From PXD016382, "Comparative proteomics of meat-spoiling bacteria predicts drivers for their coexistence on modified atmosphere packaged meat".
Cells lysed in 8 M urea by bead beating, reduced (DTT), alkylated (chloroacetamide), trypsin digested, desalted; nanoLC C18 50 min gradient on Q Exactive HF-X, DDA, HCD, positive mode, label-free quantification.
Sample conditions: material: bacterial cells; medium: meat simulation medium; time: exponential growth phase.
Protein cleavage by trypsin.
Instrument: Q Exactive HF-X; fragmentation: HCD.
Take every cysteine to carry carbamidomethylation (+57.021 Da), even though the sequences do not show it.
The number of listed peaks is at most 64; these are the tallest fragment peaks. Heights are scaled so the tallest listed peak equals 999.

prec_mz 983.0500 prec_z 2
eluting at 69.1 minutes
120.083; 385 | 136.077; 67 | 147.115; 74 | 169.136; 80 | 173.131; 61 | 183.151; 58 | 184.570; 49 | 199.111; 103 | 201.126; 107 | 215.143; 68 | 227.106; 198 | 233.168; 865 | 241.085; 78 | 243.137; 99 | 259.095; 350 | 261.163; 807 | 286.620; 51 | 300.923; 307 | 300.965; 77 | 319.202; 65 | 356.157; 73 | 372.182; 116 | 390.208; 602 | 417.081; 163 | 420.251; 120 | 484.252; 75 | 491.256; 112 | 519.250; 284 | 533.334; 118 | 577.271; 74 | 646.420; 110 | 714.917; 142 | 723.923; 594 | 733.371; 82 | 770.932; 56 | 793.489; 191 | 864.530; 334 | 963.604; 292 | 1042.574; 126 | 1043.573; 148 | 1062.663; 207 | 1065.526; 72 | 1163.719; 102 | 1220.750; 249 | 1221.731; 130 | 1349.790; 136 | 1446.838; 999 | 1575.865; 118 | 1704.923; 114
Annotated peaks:
  147.115 y1+
  319.202 y3+
  420.251 y4+
  533.334 y5+
  646.420 y6+
  793.489 y7+
  864.530 y8+
  963.604 y9+
  1062.663 y10+
  1163.719 y11+
  1220.750 y12+
  1349.790 y13+
  1446.838 y14+
  723.923 y14++
  1575.865 y15+
  1704.923 y16+
  261.163 b2+
  390.208 b3+
  519.250 b4+
  201.126 y2-NH3+
  714.917 y14-H2O++
  233.168 a2+
  491.256 a4+
  199.111 int EP-CO
  215.143 int LT
  227.106 int EP
  241.085 int EE-H2O
  243.137 int LE
  259.095 int EE
  372.182 int LEE
  120.083 Imm-F
Plausible peptides: {"FLEEPEGTVVAFLLTTAK": 0.99}
Modified residues: none | Chemical formula: C92H145N19O28 | Calculated monoisotopic mass: 1964.0506 Da | Intensity explained: 82% | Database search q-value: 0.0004 | Order not fixed by the main ion series: F1-L2, T16-A17